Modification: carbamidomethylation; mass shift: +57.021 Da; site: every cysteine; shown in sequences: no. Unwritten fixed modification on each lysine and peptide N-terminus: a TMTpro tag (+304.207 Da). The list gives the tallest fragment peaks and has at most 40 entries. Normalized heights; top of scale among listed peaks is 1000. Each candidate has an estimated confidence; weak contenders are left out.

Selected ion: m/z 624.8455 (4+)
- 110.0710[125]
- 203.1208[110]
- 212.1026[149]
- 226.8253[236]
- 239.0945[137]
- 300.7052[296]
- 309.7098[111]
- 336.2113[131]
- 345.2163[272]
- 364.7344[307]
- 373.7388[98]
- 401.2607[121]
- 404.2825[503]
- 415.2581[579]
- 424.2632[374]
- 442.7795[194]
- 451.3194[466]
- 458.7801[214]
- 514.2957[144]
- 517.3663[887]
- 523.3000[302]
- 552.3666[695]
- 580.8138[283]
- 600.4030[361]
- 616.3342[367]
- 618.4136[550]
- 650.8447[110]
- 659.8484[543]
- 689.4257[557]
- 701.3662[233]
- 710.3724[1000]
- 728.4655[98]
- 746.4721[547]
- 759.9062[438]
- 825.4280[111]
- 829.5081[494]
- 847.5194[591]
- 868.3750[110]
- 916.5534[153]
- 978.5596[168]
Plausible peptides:
1. VLTQTMVTSADEGGLHTK [99%]
Modifications: only the fixed ones | Calculated mass: 2495.3551 Da | Error: -0.9 ppm | Explained intensity: 79% | Backbone bonds with an ion: 15 of 17 | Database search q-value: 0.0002 | Precursor neutral mass: 2495.353 Da | Stretches of unproven order: G13-L15
Identified fragments:
- 110.07: H immonium
- 336.21: y3-H2O²⁺
- 345.22: y3²⁺
- 404.28: b1
- 451.32: y1
- 458.78: y6²⁺
- 514.30: y7-H2O²⁺
- 517.37: b2
- 523.30: y7²⁺
- 552.37: y2
- 580.81: y8²⁺
- 600.40: b3-H2O
- 616.33: y9²⁺
- 618.41: b3
- 650.84: y10-H2O²⁺
- 659.85: y10²⁺
- 689.43: y3
- 701.37: y11-H2O²⁺
- 710.37: y11²⁺
- 728.47: b4-H2O
- 746.47: b4
- 759.91: y12²⁺
- 825.43: y13²⁺
- 829.51: b5-H2O
- 847.52: b5
- 916.55: y6
- 978.56: b6

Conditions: Digested with trypsin. The data come from Orbitrap Fusion Lumos.